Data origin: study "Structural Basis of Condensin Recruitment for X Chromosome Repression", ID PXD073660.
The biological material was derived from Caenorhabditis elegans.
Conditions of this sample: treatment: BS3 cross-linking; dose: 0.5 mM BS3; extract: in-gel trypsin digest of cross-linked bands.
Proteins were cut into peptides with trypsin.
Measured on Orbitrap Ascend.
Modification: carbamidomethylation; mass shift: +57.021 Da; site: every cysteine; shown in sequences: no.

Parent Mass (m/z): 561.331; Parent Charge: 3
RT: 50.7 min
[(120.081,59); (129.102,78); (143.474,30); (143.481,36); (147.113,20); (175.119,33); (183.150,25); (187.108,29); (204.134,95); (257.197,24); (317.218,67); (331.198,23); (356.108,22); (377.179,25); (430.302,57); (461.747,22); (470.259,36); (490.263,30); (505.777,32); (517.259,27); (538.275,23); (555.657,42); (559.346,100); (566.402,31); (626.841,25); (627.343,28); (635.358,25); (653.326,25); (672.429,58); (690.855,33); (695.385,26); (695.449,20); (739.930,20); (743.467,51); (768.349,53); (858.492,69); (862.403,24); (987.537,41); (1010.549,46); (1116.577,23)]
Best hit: unknown
Precursor neutral mass: 1680.971 Da